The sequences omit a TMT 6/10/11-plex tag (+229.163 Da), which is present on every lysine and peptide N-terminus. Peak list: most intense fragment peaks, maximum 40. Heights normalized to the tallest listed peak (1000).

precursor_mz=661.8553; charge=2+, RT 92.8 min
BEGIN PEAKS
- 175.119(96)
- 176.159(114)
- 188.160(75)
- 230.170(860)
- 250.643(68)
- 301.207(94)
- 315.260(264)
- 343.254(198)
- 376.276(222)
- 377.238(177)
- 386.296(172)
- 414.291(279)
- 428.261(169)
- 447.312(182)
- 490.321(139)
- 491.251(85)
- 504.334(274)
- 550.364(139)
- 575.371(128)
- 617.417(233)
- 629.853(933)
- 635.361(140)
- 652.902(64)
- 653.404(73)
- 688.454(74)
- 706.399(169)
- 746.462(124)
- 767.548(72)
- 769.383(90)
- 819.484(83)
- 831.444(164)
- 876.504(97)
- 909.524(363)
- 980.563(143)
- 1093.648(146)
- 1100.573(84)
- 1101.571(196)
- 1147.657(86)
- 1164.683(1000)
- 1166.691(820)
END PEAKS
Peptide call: FIPEDM(+15.99)GLR
Confidence: 90%
Also possible: none in contention
Modified residues: oxidation on M6
Mass error: +4.3 ppm
Organism: Lacticaseibacillus rhamnosus
Fragment matches:
y1: 175.119
b1: 377.238
b2: 490.321
b5: 831.444
y4-CH4SO: 428.261
y7-CH4SO: 769.383
precursor-CH4SO^2+: 629.853
tag ion: 230.170

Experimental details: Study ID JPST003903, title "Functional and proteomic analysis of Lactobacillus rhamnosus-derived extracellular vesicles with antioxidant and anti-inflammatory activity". The sample is from Lacticaseibacillus rhamnosus. Digestion enzyme: trypsin. How were the ions fragmented? By HCD.